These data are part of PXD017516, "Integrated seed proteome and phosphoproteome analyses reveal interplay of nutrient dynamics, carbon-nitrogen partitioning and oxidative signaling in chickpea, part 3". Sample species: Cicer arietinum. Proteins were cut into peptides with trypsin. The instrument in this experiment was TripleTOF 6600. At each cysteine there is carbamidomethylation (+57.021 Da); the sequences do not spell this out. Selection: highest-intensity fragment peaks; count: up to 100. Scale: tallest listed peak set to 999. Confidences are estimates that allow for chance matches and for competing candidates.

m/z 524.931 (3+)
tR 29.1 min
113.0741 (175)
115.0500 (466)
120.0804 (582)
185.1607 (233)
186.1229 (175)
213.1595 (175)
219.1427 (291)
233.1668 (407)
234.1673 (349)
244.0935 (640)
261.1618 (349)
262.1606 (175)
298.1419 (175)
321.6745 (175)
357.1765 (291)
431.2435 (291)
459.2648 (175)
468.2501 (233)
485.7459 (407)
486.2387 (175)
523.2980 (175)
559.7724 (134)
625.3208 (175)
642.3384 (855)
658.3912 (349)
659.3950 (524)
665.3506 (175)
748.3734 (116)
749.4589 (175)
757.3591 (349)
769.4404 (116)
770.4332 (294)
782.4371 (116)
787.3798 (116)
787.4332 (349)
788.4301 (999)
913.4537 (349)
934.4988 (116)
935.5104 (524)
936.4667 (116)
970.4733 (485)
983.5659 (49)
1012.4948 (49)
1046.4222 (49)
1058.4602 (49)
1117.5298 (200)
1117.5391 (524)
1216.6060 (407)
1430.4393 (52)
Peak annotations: {"b2": 115.05, "imm(F)": 120.08, "int LV": 213.16, "b3": 244.09, "y5^2": 321.67, "b4": 357.18, "y3": 431.24, "y9^2": 485.75, "y5-NH3": 625.32, "y5": 642.34, "y12^2": 665.35, "y6": 757.36, "y8": 913.45, "y9": 970.47, "y10": 1117.54, "y11": 1216.61}
Plausible peptides:
1. GGELVFGGVDPNHFK (confidence 0.99)
Formula: C72H105N19O21
Matched intensity: 46%
Source protein: Aspartic proteinase-like isoform X1 (LOC101500643, A0A1S3E2I4)
Organism: Cicer arietinum
Order not shown by the fragments: G8-V9, P11-N12, H13-K15